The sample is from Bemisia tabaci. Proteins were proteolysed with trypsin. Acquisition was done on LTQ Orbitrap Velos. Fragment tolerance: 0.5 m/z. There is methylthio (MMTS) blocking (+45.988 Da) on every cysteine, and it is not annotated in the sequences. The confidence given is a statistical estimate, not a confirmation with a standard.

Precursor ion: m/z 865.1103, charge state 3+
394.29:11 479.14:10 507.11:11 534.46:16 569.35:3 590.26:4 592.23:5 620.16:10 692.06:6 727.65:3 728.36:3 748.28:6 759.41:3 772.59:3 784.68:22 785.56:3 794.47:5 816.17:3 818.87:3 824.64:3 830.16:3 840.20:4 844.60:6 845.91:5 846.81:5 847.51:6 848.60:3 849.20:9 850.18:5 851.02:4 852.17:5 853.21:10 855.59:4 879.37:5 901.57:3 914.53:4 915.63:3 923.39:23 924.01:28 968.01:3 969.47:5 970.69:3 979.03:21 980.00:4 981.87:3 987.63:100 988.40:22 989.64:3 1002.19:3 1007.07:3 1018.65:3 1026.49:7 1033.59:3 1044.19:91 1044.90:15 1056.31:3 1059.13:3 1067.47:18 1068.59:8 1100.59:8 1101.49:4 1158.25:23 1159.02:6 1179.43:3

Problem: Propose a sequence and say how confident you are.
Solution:
1. CEDIIQMFNATTIPGSKEPLLVK (high, 99%)

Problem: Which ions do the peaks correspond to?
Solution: [(569.35, "y5"), (1067.47, "y10"), (534.46, "y10 2+"), (692.06, "y13 2+"), (727.65, "y14 2+"), (784.68, "y15 2+"), (924.01, "y17 2+"), (987.63, "y18 2+"), (1044.19, "y19 2+"), (1100.59, "y20 2+"), (1158.25, "y21 2+"), (507.11, "b4"), (620.16, "b5"), (748.28, "b6"), (879.37, "b7"), (1026.49, "b8"), (849.20, "y16-H2O 2+"), (479.14, "a4"), (394.29, "y11 3+ or b3"), (979.03, "y18-NH3 2+ or y18-H2O 2+"), (1068.59, "y10 13C")]

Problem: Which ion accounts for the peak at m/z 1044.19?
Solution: For m/z 1044.19, the assignment is y19 2+: the last 19 residues (IQMFNATTIPGSKEPLLVK), charge 2+.

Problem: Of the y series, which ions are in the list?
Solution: y5, y10, y13, y14, y15, y17, y18, y19, y20 and y21.

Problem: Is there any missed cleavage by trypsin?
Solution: Total missed: 1 (after K17).